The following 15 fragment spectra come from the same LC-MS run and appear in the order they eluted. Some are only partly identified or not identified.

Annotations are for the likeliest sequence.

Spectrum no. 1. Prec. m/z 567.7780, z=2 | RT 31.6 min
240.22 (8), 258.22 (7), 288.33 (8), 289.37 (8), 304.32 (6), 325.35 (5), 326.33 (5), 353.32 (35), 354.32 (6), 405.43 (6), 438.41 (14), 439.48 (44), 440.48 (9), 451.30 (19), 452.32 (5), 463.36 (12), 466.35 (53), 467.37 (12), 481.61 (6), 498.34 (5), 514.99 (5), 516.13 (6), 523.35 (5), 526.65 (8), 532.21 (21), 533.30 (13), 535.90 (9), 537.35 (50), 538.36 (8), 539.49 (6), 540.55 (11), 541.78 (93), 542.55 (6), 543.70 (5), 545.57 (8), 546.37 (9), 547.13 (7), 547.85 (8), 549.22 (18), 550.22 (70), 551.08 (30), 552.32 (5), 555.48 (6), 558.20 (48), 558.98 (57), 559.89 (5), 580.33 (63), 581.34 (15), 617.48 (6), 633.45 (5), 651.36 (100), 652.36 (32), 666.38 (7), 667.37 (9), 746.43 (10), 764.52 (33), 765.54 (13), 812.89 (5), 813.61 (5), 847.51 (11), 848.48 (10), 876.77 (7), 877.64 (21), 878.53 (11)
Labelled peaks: 240.22 b(2)-H2O, 258.22 b(2), 304.32 y(2), 353.32 b(3)-H2O, 439.48 y(7)++, 451.30 y(3), 452.32 y(3) isotope, 466.35 b(4)-H2O, 537.35 b(5)-H2O, 555.48 b(5), 558.98 precursor-H2O++, 580.33 y(4), 581.34 y(4) isotope, 651.36 y(5), 652.36 y(5) isotope, 666.38 b(6)-H2O, 667.37 b(6)-NH3, 746.43 y(6)-H2O, 764.52 y(6), 765.54 y(6) isotope, 813.61 b(7)-H2O, 877.64 y(7), 878.53 y(7) isotope
Call: EQLLAEM(+15.99)ER
Confidence in the match: 0.99
Elemental formula: C46H79N13O18S; Theoretical neutral mass: 1133.5387 Da; Backbone bonds with an ion: 6 of 8; Organism: Mus musculus; Precursor neutral mass: 1133.541 Da; Residues the ladder does not order: E1-Q2, E8-R9

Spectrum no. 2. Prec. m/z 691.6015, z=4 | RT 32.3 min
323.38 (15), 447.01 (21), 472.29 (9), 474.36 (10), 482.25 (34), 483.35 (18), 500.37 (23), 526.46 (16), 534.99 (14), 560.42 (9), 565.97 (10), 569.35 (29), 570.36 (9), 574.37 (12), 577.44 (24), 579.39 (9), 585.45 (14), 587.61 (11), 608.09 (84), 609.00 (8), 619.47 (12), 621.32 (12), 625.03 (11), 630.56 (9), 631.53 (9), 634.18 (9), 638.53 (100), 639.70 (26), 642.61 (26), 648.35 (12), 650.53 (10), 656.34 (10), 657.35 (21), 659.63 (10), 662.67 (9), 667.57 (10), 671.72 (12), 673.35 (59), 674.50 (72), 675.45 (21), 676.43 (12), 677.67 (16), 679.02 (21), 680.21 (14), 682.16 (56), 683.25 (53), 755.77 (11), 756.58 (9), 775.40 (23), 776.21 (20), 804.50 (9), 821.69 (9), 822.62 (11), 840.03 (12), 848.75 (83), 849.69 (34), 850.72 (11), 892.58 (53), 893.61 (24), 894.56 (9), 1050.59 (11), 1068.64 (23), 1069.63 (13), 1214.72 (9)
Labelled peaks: 323.38 y(3)-H2O, 447.01 y(8)++, 482.25 b(6)-H2O, 500.37 b(6), 569.35 b(7)-H2O, 570.36 b(7)-H2O isotope, 608.09 y(11)++, 638.53 b(13)-H2O++, 667.57 y(6), 775.40 b(15)++, 848.75 y(15)++, 892.58 y(8), 893.61 y(8) isotope, 1050.59 b(11)-H2O, 1068.64 b(11), 1069.63 b(11) isotope, 1214.72 y(11)
Call: GSGVAQSPQQQPQQQPPQPQQPTPPK
Confidence in the match: 0.90
Elemental formula: C118H187N37O40; Theoretical neutral mass: 2762.3736 Da; Backbone bonds with an ion: 5 of 25; Organism: Mus musculus; Precursor neutral mass: 2762.377 Da; Residues the ladder does not order: G1-Q6, S7-Q11, P12-Q15, P16-Q18, P19-Q20, Q21-K26

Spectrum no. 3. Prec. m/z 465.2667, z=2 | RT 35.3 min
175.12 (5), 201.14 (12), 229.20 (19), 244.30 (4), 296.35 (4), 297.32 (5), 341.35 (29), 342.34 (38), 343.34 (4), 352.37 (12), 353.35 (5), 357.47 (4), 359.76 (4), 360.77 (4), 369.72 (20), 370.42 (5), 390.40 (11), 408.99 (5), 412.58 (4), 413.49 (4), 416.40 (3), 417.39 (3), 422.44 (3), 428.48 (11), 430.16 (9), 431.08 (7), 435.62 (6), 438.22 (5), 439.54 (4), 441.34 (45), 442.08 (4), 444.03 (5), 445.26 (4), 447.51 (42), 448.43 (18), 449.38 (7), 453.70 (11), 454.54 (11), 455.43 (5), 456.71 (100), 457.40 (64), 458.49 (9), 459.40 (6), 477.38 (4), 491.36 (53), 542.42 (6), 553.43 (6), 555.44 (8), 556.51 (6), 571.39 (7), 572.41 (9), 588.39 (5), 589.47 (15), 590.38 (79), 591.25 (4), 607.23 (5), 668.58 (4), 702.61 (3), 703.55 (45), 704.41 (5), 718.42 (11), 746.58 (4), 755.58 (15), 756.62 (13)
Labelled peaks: 175.12 b(2), 341.35 y(3), 456.71 precursor-H2O++, 555.44 y(5), 571.39 b(6)-H2O, 589.47 b(6), 755.58 y(7)
Call: SSSLTLPPK
Confidence in the match: 0.65
Alternative assignments: something unlisted (0.35)
Precursor neutral mass: 928.519 Da

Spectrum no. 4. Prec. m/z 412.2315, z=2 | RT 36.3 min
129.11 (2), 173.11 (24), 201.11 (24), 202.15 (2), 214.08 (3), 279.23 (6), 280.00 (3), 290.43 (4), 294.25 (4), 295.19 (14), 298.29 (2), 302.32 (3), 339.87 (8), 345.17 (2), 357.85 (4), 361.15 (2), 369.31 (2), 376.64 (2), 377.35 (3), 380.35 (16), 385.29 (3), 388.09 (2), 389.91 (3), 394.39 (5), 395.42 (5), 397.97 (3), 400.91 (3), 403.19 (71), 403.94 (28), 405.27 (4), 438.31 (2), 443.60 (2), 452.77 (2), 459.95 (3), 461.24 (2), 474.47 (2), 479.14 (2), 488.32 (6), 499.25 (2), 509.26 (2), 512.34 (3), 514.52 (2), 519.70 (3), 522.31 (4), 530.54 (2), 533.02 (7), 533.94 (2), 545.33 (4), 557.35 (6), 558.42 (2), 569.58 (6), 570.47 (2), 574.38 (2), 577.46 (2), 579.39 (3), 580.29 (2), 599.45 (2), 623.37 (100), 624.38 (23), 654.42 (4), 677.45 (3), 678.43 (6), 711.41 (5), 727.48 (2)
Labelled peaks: 173.11 a(2), 201.11 b(2), 294.25 y(2), 302.32 b(3), 403.19 precursor-H2O++, 405.27 y(3)-H2O, 512.34 b(5)-H2O, 522.31 y(4), 623.37 y(5), 624.38 y(5) isotope, 677.45 b(6)
Call: TVTVEFK
Confidence in the match: 0.45
Alternative assignments: something unlisted (0.55)
Precursor neutral mass: 822.448 Da

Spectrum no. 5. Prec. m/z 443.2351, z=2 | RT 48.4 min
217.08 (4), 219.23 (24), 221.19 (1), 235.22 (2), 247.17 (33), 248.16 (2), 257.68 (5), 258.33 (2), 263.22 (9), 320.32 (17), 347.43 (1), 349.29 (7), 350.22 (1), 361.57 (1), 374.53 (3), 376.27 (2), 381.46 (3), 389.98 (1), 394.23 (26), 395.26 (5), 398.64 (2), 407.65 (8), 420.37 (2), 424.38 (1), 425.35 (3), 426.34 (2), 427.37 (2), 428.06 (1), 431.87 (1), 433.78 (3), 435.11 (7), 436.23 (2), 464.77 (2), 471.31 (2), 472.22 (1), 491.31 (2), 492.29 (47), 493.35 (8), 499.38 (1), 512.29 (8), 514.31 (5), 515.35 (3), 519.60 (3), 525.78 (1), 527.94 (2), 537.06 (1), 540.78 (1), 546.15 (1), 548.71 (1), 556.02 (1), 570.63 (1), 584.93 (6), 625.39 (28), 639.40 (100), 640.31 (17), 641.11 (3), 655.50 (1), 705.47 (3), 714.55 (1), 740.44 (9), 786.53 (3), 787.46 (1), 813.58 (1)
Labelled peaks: 219.23 a(2), 247.17 b(2), 320.32 y(5)++, 376.27 b(3)-H2O, 394.23 b(3), 395.26 y(3), 492.29 y(4), 493.35 y(4) isotope, 639.40 y(5), 640.31 y(5) isotope, 786.53 y(6), 787.46 y(6) isotope
Call: VFFPGYR
Confidence in the match: 0.99
Elemental formula: C45H60N10O9; Theoretical neutral mass: 884.4545 Da; Backbone bonds with an ion: 4 of 6; Organism: Mus musculus; Precursor neutral mass: 884.456 Da; Residues the ladder does not order: G5-R7

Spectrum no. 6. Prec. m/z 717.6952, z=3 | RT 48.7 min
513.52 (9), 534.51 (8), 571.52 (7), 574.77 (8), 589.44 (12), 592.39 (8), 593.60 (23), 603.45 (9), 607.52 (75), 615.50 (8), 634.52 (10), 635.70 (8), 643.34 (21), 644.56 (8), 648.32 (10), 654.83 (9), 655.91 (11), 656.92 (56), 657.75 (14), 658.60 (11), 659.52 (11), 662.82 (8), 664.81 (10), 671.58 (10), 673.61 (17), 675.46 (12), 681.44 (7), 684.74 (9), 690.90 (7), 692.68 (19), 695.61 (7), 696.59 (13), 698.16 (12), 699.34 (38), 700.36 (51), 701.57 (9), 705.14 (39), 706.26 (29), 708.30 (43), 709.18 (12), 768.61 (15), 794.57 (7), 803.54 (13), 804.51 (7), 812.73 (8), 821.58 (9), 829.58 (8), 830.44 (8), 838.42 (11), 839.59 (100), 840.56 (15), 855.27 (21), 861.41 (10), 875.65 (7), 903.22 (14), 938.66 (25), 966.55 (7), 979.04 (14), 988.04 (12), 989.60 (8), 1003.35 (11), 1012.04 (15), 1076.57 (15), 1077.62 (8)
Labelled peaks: 607.52 b(11)++, 656.92 b(12)++, 681.44 y(5), 692.68 b(13)++, 768.61 y(6), 794.57 b(7), 821.58 y(7)-H2O, 839.59 y(7), 840.56 y(7) isotope, 855.27 y(15)++, 938.66 y(8), 1012.04 y(18)++, 1076.57 b(10), 1077.62 b(10) isotope
Call: KGQEGFFPANHVASETLYR
Confidence in the match: 0.90
Elemental formula: C97H143N27O29; Theoretical neutral mass: 2150.0545 Da; Backbone bonds with an ion: 8 of 18; Organism: Mus musculus; Precursor neutral mass: 2150.064 Da; Residues the ladder does not order: G2-E4, G5-F7, P8-N10, E15-R19

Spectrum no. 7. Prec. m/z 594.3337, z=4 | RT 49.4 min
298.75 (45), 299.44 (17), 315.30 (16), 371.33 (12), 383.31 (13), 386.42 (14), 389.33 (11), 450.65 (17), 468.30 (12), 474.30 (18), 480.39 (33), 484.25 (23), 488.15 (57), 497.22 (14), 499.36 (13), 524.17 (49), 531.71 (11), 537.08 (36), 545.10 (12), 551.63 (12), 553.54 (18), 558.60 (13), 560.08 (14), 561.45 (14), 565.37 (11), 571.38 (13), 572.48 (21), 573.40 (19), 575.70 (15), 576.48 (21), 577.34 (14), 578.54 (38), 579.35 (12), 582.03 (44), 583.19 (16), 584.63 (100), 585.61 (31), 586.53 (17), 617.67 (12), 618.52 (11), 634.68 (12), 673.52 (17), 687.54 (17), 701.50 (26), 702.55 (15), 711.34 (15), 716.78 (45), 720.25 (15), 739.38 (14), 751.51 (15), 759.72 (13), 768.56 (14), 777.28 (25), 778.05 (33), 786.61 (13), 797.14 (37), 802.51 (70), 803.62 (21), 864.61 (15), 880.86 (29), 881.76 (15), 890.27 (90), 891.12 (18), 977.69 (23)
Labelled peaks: no ion series assigned
Call: no confident match
Precursor neutral mass: 2373.306 Da

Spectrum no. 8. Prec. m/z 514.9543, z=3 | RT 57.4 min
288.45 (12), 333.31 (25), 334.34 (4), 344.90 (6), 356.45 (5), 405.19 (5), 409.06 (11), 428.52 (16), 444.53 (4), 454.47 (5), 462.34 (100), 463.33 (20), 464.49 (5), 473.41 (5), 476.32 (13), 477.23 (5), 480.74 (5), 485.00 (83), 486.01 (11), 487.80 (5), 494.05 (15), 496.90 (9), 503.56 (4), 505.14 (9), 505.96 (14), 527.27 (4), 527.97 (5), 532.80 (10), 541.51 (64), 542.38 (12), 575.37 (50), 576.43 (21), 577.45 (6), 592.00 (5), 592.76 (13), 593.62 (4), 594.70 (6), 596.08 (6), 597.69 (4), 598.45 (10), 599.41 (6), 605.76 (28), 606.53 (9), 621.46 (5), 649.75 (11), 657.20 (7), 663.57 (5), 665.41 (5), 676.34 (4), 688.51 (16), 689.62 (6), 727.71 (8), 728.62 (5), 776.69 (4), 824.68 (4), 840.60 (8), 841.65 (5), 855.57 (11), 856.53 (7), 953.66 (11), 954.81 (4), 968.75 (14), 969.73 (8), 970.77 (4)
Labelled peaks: 288.45 y(5)++, 333.31 y(3), 344.90 y(6)++, 356.45 b(3), 409.06 y(7)++, 428.52 b(7)++, 462.34 y(4), 463.33 y(4) isotope, 473.41 y(8)++, 485.00 b(8)++, 541.51 b(9)++, 575.37 y(5), 576.43 y(5) isotope, 598.45 b(5), 688.51 y(6), 689.62 y(6) isotope, 855.57 b(7), 856.53 b(7) isotope, 968.75 b(8), 969.73 b(8) isotope
Call: KVQELEQLIESAR
Confidence in the match: 0.99
Elemental formula: C66H115N19O23; Theoretical neutral mass: 1541.8413 Da; Backbone bonds with an ion: 7 of 12; Organism: Mus musculus; Precursor neutral mass: 1541.841 Da; Residues the ladder does not order: K1-Q3, E4-L5, S11-R13

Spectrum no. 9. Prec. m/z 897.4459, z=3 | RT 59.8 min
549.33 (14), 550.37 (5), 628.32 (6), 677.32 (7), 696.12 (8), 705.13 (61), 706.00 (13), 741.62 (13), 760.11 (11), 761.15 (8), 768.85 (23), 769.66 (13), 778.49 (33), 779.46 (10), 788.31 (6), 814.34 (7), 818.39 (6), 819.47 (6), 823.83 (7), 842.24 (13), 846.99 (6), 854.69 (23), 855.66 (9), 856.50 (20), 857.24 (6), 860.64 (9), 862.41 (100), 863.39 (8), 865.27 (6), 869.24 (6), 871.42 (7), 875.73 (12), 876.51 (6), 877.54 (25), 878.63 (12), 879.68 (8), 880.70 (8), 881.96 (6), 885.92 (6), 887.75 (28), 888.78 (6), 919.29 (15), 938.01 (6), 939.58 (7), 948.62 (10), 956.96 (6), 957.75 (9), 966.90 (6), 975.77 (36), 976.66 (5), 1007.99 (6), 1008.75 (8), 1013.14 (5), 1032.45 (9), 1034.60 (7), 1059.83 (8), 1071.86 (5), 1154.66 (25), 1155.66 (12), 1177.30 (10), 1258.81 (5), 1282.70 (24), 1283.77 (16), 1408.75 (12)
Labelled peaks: 628.32 b(6), 705.13 y(12)++, 741.62 b(7), 760.11 y(13)-H2O++, 768.85 y(13)++, 818.39 y(14)++, 854.69 b(8), 855.66 b(8) isotope, 875.73 y(15)++, 919.29 y(16)++, 975.77 y(17)++, 1032.45 y(18)++, 1154.66 b(11), 1155.66 b(11) isotope, 1258.81 b(23)++, 1282.70 b(12), 1283.77 b(12) isotope, 1408.75 y(12)
Call: IEQGSLILSNVQPTDTMVTQC(+57.02)EAR
Confidence in the match: 0.90
Elemental formula: C111H188N32O41S2; Theoretical neutral mass: 2689.3051 Da; Backbone bonds with an ion: 8 of 23; Organism: Mus musculus; Precursor neutral mass: 2689.316 Da; Residues the ladder does not order: I1-L6, P13-A23

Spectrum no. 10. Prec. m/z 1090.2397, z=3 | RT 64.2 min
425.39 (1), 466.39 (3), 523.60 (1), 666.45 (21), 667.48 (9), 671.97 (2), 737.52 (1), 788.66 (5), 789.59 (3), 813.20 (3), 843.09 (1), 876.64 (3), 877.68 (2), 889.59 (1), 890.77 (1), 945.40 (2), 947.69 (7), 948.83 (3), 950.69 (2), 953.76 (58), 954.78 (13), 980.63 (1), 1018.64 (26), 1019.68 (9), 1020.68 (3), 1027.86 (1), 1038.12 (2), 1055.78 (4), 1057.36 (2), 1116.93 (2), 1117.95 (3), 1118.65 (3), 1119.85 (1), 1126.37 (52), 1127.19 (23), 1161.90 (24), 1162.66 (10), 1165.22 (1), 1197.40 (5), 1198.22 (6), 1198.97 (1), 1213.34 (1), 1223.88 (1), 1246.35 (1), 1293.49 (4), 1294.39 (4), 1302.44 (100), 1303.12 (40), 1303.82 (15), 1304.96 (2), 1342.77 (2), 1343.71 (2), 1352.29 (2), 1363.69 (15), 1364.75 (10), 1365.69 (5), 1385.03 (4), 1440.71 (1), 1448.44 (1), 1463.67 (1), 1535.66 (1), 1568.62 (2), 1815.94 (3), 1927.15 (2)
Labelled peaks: 466.39 y(4), 666.45 b(6), 667.48 b(6) isotope, 671.97 y(12)++, 788.66 y(7), 789.59 y(7) isotope, 813.20 y(15)++, 876.64 b(8), 889.59 y(8), 947.69 b(9), 948.83 b(9) isotope, 953.76 y(18)++, 1018.64 y(9) or b(10), 1126.37 b(22)++ or y(21)++, 1161.90 y(22)++, 1197.40 y(23)++, 1293.49 y(25)-H2O++, 1302.44 y(25)++, 1342.77 y(12), 1343.71 y(12) isotope, 1363.69 b(13), 1364.75 b(13) isotope, 1927.15 b(19)
Call: LQDPLVPIAAPTM(+15.99)PPSGPQPNLETPPQPPPR
Confidence in the match: 0.90
Elemental formula: C147H234N38O44S; Theoretical neutral mass: 3267.6962 Da; Backbone bonds with an ion: 9 of 30; Organism: Mus musculus; Precursor neutral mass: 3267.697 Da; Residues the ladder does not order: L1-V6, P7-I8, A10-M13, P14-S16, G17-Q19, P20-E23, P25-Q27, P28-R31

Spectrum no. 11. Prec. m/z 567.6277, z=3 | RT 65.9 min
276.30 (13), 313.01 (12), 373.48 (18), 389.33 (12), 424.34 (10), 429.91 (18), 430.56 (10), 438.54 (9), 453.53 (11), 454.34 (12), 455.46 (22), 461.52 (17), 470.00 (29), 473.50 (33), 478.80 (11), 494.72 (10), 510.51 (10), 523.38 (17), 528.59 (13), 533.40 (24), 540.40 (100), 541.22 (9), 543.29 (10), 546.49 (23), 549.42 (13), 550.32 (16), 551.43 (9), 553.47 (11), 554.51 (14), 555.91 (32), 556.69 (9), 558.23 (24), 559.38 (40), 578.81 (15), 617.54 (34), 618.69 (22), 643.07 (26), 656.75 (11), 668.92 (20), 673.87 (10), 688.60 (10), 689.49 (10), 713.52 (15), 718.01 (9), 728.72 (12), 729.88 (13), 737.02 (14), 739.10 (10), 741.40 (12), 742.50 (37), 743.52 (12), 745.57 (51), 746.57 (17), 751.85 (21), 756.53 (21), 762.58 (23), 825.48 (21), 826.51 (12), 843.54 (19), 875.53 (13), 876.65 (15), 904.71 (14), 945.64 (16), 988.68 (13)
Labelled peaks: 276.30 y(2), 373.48 y(6)++, 389.33 y(3), 473.50 y(8)++, 478.80 b(10)++, 617.54 y(5), 713.52 b(14)++, 742.50 y(14)-H2O++, 745.57 y(6), 746.57 y(6) isotope, 756.53 b(8), 825.48 b(9)-H2O, 826.51 b(9)-H2O isotope, 843.54 b(9), 945.64 y(8)
Call: AQDGSSPLSLQDLIEK
Confidence in the match: 0.99
Elemental formula: C72H121N19O28; Theoretical neutral mass: 1699.8628 Da; Backbone bonds with an ion: 6 of 15; Organism: Mus musculus; Precursor neutral mass: 1699.861 Da; Residues the ladder does not order: A1-L8, D12-L13, E15-K16

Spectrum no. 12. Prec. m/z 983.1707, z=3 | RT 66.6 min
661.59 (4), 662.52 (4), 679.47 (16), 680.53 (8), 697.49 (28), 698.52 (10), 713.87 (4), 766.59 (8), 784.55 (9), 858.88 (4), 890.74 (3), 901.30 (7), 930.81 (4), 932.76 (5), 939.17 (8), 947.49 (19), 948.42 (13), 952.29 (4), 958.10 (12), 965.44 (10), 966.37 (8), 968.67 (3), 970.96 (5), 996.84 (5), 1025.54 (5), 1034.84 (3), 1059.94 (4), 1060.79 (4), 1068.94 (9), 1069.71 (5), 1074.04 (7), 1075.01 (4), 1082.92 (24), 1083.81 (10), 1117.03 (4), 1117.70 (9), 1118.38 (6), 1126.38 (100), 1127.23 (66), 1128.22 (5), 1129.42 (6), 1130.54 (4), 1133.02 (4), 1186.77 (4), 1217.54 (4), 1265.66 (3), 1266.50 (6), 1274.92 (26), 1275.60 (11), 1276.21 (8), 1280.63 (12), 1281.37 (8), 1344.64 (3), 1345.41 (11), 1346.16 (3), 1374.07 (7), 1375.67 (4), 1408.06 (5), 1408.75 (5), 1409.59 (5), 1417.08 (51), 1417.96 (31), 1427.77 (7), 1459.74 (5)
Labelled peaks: 679.47 b(7)-H2O, 680.53 b(7)-H2O isotope, 697.49 b(7), 698.52 b(7) isotope, 784.55 b(8), 968.67 b(10), 1082.92 y(20)++, 1126.38 y(21)++, 1129.42 y(10), 1130.54 y(10) isotope, 1274.92 y(24)++, 1280.63 b(24)++, 1344.64 b(25)++, 1417.08 b(27)++
Call: GTQLPTVSPSPPVM(+15.99)IPTVPHTEYIEGSP
Confidence in the match: 0.90
Elemental formula: C132H207N31O43S; Theoretical neutral mass: 2946.4685 Da; Backbone bonds with an ion: 8 of 27; Organism: Mus musculus; Precursor neutral mass: 2946.490 Da; Residues the ladder does not order: G1-L4, P5-V7, P9-S10, P11-V18, P19-I24, G26-S27

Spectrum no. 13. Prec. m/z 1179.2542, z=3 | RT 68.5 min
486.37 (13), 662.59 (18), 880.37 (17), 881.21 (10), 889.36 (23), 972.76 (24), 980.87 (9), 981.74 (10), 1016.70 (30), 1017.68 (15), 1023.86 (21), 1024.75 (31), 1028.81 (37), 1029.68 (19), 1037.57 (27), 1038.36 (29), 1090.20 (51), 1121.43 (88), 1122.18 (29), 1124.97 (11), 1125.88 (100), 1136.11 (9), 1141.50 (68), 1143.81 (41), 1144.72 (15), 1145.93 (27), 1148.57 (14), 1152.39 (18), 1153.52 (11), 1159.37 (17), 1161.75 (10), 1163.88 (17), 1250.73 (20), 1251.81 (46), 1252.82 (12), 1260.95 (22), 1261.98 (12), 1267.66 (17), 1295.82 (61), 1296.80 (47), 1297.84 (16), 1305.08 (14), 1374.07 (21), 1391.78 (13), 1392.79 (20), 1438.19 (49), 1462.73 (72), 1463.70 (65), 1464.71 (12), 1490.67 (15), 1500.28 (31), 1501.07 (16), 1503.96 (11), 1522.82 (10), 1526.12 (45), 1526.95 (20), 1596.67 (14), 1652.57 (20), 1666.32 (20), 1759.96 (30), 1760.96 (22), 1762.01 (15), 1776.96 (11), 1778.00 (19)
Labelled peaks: 486.37 b(4), 662.59 y(6), 889.36 b(17)++, 1016.70 y(9), 1017.68 y(9) isotope, 1024.75 b(10), 1028.81 b(20)-H2O++, 1037.57 b(20)++, 1121.43 y(20)++, 1125.88 b(11), 1143.81 b(22)++, 1163.88 y(10), 1250.73 y(11), 1251.81 b(24)-H2O++, 1260.95 b(24)++, 1295.82 b(13), 1296.80 b(13) isotope, 1374.07 b(26)++, 1392.79 b(14), 1438.19 b(27)++, 1462.73 y(13), 1463.70 y(13) isotope, 1490.67 y(28)++, 1526.12 y(29)++, 1759.96 y(16), 1760.96 y(16) isotope, 1776.96 b(17)
Call: DRVDAPVSLATGIPC(+57.02)SHPSIPDSFPEQPAFLSK
Confidence in the match: 0.90
Elemental formula: C157H243N41O50S; Theoretical neutral mass: 3534.7453 Da; Backbone bonds with an ion: 13 of 32; Organism: Mus musculus; Precursor neutral mass: 3534.741 Da; Residues the ladder does not order: D1-D4, P6-A10, G12-I13, C15-H17, P18-I20, P21-D22, P25-E26, P28-K33

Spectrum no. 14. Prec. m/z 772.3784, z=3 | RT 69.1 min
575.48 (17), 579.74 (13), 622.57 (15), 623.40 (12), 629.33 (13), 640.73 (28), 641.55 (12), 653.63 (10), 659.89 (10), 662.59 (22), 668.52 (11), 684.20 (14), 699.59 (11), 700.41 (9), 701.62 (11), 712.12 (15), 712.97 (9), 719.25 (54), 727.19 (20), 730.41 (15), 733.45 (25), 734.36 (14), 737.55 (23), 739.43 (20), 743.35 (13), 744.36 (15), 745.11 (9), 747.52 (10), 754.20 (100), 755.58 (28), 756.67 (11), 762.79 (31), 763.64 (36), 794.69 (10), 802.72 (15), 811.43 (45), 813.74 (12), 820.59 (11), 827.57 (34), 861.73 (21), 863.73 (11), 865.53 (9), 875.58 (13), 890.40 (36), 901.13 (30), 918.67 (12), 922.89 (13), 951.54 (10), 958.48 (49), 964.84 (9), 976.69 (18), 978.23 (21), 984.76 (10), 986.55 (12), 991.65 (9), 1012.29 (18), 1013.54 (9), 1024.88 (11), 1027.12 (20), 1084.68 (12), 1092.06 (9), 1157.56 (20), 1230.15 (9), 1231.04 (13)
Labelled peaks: 575.48 y(4), 662.59 y(5), 719.25 b(13)-H2O++, 733.45 y(6), 734.36 y(6) isotope, 737.55 b(6), 827.57 b(15)++, 861.73 y(7), 978.23 b(18)++, 984.76 y(17)++, 1157.56 b(10)
Call: VTFTC(+57.02)QASFDPSLQASITWR
Confidence in the match: 0.90
Elemental formula: C103H155N27O32S; Theoretical neutral mass: 2314.1052 Da; Backbone bonds with an ion: 8 of 19; Organism: Mus musculus; Precursor neutral mass: 2314.113 Da; Residues the ladder does not order: V1-F3, T4-Q6, A7-D10, P11-L13, I17-T18, W19-R20

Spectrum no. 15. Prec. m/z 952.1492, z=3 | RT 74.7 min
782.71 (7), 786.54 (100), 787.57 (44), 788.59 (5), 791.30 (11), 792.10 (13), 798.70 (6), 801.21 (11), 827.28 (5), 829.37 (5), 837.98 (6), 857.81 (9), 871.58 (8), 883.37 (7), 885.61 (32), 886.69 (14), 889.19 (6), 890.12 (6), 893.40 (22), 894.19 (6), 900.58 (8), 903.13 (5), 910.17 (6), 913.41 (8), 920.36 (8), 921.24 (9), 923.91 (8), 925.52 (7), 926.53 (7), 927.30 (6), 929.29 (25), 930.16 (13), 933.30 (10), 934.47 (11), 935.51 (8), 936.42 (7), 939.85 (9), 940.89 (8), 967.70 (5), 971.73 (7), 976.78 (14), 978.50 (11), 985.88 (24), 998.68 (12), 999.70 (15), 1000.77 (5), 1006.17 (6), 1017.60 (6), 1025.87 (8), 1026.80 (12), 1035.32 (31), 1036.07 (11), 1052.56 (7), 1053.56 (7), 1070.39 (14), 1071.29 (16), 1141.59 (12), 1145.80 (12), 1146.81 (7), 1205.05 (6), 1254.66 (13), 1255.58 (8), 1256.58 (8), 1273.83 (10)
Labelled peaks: 786.54 y(8), 787.57 y(8) isotope, 801.21 y(15)++, 857.81 y(16)++, 883.37 b(8)-NH3, 885.61 y(9), 886.69 y(9) isotope, 893.40 y(17)++, 929.29 b(17)++, 976.78 b(18)-H2O++, 985.88 b(18)++, 998.68 y(10), 1035.32 b(19)++, 1052.56 b(10)-H2O, 1053.56 b(10)-NH3, 1141.59 b(11), 1145.80 y(11), 1146.81 y(11) isotope, 1254.66 b(12) or b(24)++, 1273.83 y(12)
Call: YNTDAM(+15.99)STAVALNNVQFLVPIDGGVTK
Confidence in the match: 0.90
Elemental formula: C125H200N32O42S; Theoretical neutral mass: 2853.4219 Da; Backbone bonds with an ion: 8 of 26; Organism: Mus musculus; Precursor neutral mass: 2853.426 Da; Residues the ladder does not order: Y1-V10, N13-V15, P20-K27

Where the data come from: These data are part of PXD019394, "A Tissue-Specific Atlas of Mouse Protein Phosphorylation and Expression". The biological source of the sample is Mus musculus. Recorded for this sample: run type: fraction series; material: brain; extract: whole proteome, in-gel tryptic digest; fraction: 4. Digested with trypsin. The fragmentation method was CID, and the measurements were made on LTQ Orbitrap. MS2 resolution: low (0.5 m/z tolerance).